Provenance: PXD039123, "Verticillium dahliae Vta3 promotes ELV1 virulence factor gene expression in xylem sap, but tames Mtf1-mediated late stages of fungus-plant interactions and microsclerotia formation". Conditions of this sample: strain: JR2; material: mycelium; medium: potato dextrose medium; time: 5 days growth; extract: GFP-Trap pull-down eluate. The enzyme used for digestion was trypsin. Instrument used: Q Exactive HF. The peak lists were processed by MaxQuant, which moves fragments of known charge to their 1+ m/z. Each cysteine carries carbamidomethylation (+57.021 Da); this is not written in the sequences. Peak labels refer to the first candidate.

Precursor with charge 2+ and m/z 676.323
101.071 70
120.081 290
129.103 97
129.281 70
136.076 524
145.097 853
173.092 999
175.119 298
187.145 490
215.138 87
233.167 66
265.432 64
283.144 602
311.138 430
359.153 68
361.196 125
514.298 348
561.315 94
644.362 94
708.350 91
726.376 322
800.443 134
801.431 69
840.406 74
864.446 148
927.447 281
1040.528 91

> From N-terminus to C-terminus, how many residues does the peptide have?
Peptide length = 12 residues.

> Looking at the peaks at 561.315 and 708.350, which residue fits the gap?
The observed gap, 147.035, agrees with the residue mass of methionine (M) with oxidation, 147.035.

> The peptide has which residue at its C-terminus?
R (arginine).

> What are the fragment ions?
- 145.097: a2
- 173.092: b2
- 175.119: y1
- 359.153: b4
- 361.196: y2
- 561.315: y4
- 708.350: y5
- 800.443: y7-64
- 864.446: y7
- 927.447: b10-64

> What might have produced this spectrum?
TAADEGVM(ox)SLWR (good, 90%)

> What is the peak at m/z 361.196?
m/z: 361.196 | Ion: y2 | Description: the last 2 residues (WR), charge 1+

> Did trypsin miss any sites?
No, none.